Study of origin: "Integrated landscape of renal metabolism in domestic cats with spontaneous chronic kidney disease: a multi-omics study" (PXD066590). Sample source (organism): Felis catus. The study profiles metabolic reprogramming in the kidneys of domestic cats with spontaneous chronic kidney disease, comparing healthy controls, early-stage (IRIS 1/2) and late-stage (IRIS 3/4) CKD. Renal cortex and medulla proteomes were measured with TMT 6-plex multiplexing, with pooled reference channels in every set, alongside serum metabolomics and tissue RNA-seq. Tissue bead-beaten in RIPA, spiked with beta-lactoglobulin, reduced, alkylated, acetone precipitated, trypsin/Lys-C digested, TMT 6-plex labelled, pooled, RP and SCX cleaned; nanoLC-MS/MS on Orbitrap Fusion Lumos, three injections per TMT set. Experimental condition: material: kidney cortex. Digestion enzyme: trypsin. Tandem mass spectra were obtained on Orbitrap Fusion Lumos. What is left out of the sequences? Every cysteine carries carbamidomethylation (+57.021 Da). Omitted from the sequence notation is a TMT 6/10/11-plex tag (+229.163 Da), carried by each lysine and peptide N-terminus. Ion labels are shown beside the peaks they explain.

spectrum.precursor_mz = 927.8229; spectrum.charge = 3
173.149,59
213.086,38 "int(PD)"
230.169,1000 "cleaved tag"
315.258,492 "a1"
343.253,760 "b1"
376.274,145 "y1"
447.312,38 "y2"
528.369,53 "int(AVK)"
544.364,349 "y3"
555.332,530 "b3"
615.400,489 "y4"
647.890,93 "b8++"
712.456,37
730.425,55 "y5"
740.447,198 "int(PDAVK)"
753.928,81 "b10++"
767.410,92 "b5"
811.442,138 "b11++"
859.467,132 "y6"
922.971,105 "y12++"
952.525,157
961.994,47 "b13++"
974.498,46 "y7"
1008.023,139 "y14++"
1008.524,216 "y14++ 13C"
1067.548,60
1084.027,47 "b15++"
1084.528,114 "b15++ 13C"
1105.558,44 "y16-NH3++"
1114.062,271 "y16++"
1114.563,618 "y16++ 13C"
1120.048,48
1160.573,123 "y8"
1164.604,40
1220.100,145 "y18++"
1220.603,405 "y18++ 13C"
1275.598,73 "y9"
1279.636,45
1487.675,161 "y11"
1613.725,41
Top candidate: IPDPDAVKPDDWDEDAPAK
Conf.: 0.99
Mods: only the fixed ones
Protein match: Calnexin (CANX, A0ABI7ZKC6)
Protein positions: 294-312
Organism: Felis catus
Stretches of unproven order: P2-D3, P4-D5, A6-V7, P9-D10